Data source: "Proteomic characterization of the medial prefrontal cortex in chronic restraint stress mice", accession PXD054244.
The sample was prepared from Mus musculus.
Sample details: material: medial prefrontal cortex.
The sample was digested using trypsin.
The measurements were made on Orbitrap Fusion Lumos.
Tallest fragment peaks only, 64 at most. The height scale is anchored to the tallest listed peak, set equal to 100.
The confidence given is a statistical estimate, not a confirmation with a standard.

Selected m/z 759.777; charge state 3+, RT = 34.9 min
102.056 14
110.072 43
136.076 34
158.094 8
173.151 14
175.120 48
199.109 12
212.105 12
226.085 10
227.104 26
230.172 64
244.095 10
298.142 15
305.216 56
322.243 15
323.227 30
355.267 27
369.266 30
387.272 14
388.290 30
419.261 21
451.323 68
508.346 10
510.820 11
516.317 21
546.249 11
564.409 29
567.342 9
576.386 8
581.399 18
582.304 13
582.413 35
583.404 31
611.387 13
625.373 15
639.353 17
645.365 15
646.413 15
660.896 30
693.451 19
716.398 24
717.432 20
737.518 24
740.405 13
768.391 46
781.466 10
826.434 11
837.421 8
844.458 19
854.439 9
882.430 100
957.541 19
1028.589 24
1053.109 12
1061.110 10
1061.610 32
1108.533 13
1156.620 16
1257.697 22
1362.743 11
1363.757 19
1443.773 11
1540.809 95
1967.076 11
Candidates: {"(+304.21)-K(+304.21)PGETQALQAEEVLR": 0.99}
Modified residues: a TMTpro tag on the N-terminus and a TMTpro tag on K1; Elemental formula: C87[13C]14H171N23[15N]4O31; Calculated monoisotopic mass: 2276.2985 Da; Matched intensity: 37%; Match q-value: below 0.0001; Protein: Receptor-type tyrosine-protein phosphatase R (Ptprr, Q62132); Organism: Mus musculus; Neutral mass: 2276.309 Da
Fragment annotation: 102.056 -> Imm-E, 158.094 -> y1-NH3, 175.120 -> y1, 305.216 -> whole tag, 369.266 -> b1++, 387.272 -> y3, 510.820 -> b4++, 516.317 -> y4, 625.373 -> b6++, 645.365 -> y5, 660.896 -> b7++, 716.398 -> y6, 717.432 -> b8++, 737.518 -> b1, 781.466 -> b9++, 826.434 -> y7-H2O, 844.458 -> y7, 957.541 -> y8, 1028.589 -> y9, 1156.620 -> y10, 1257.697 -> y11, 1443.773 -> y13, 1540.809 -> y14